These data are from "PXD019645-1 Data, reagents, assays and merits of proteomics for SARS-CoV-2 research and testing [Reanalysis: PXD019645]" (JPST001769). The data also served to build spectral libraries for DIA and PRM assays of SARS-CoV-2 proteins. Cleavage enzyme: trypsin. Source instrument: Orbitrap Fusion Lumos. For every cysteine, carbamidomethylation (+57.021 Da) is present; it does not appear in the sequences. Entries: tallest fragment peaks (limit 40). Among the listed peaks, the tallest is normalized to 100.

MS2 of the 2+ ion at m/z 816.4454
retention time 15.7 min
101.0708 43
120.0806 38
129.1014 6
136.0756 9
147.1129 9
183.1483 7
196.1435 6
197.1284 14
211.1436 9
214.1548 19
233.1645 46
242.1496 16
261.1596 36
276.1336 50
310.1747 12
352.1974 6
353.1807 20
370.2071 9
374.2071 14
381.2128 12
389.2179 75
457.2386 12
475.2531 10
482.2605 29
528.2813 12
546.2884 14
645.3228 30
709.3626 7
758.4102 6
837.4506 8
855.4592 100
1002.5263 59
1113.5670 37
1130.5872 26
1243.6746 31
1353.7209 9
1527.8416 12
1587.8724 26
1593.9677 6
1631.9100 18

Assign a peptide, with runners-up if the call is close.
IFQIQFPLYTAYK
How sure: almost certain, 99%

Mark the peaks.
101.07 → immonium Q
120.08 → immonium F
129.10 → y1-H2O
136.08 → immonium Y
147.11 → y1
183.15 → internal PL-CO
211.14 → internal PL
214.15 → internal QI-CO
233.16 → a2
242.15 → internal QI
261.16 → b2
276.13 → internal FQ
310.17 → y2
370.21 → internal QIQ
374.21 → internal PLY
381.21 → y3
389.22 → b3
475.25 → internal PLYT
482.26 → y4
546.29 → internal PLYTA
645.32 → y5
758.41 → y6
837.45 → y7-H2O
855.46 → y7
1002.53 → y8
1113.57 → y9-NH3
1130.59 → y9
1243.67 → y10
1353.72 → y11-H2O

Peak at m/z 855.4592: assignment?
The peak at m/z 855.4592 is assigned to y7, which represents the last 7 residues (PLYTAYK), charge 1+.

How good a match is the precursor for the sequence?
Theoretical m/z 816.4452; mass error +0.2 ppm.

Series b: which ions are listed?
b2 and b3.

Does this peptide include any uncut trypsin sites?
None present.